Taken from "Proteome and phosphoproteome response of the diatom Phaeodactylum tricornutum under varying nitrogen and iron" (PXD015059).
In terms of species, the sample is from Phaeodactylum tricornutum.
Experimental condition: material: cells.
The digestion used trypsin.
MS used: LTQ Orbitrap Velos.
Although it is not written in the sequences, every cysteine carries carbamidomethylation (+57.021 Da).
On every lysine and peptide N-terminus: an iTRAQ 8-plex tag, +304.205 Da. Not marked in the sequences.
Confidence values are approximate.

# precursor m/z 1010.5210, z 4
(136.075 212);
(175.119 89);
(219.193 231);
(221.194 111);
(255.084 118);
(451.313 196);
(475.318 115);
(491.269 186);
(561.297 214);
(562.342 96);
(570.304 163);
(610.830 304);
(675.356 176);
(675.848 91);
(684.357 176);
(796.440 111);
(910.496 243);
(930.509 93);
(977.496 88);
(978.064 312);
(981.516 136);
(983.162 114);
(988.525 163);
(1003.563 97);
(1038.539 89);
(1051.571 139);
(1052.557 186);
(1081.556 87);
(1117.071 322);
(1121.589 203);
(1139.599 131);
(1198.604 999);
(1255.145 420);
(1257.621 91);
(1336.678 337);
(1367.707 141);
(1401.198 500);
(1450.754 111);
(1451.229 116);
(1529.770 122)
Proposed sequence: AVSYANAGTVEYLYEEDTQKFYFLELNPR - confident
Modifications: only the fixed ones
Molecular formula: C172[13C]14H276N42[15N]2O56
Monoisotopic mass: 4038.0512 Da
Intensity explained: 61%
Backbone bonds with an ion: 16 of 28
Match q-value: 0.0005
Organism: Phaeodactylum tricornutum
Measured neutral mass: 4038.055 Da
Residues whose order the peaks leave open: A1-V2, Y4-A5, L13-Y14, E16-D17, T18-K20, Y22-P28
What each peak is:
mz,ion
175.119,y1
1051.571,y8
1198.604,y9
930.509,y12 2+
1052.557,y14 2+
1117.071,y15 2+
1255.145,y17 2+
1336.678,y18 2+
1401.198,y19 2+
1450.754,y20 2+
1529.770,y22 2+
475.318,b2
562.342,b3
796.440,b5
910.496,b6
981.516,b7
1038.539,b8
1139.599,b9
1367.707,b11
1121.589,b9-H2O
136.075,immonium Y